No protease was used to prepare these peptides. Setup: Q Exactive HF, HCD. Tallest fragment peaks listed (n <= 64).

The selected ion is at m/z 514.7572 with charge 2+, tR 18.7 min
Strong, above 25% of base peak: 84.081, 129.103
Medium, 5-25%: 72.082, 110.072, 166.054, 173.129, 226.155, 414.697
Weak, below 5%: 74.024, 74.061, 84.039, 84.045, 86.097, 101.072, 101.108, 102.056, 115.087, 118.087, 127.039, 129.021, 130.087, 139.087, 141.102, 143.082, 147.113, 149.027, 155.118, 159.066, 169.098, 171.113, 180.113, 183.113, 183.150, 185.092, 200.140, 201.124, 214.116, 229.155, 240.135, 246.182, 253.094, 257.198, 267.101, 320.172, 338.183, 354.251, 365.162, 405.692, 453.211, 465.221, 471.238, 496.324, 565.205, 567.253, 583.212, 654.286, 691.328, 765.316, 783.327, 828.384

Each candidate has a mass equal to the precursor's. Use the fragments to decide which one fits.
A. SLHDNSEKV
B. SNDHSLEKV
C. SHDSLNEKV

The answer is A.

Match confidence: 99%
Interpreted peaks:
- 118.087: y1
- 246.182: y2
- 691.328: y6
- 828.384: y7
- 414.697: y7++
- 471.238: y8++
- 201.124: b2
- 338.183: b3
- 453.211: b4
- 567.253: b5
- 654.286: b6
- 783.327: b7
- 229.155: y2-NH3
- 405.692: y7-H2O++
- 183.113: b2-H2O
- 320.172: b3-H2O
- 765.316: b7-H2O
- 173.129: a2
- 72.082: imm V
- 84.045: imm E-H2O
- 84.081: imm K-NH3
- 86.097: imm L/I
- 101.108: imm K
- 102.056: imm E
- 110.072: imm H